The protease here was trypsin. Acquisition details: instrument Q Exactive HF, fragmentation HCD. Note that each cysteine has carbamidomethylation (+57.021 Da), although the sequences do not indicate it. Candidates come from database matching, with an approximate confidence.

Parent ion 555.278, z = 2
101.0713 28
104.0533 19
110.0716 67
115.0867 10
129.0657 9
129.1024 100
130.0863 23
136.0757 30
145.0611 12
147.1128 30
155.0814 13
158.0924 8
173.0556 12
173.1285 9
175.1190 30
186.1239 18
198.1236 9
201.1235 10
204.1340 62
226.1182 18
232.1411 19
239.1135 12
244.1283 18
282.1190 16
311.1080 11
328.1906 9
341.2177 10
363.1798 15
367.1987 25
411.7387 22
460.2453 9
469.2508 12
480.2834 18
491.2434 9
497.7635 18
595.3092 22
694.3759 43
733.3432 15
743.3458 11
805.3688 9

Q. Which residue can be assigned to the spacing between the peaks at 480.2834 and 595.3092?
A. Gap 115.0258: aspartate (D), residue mass 115.0269.

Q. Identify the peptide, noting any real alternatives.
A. DGN[+0.9840]KVDLYGK
How sure: 99%
Also possible: n/a

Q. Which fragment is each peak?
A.
m/z 147.1128: y1
m/z 204.1340: y2
m/z 367.1987: y3
m/z 480.2834: y4
m/z 595.3092: y5
m/z 694.3759: y6
m/z 411.7387: y7^2
m/z 469.2508: y8^2
m/z 497.7635: y9^2
m/z 173.0556: b2
m/z 129.1024: y1-H2O
m/z 130.0863: y1-NH3
m/z 186.1239: y2-H2O
m/z 460.2453: y8-H2O^2
m/z 363.1798: b7-H2O^2
m/z 145.0611: a2
m/z 244.1283: internal-N[+0.9840]K
m/z 136.0757: immonium Y

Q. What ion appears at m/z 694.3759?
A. You are looking at y6 at m/z 694.3759, which corresponds to the last 6 residues (VDLYGK), charge 1+.

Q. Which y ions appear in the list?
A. y1, y2, y3, y4, y5, y6, y7, y8 and y9.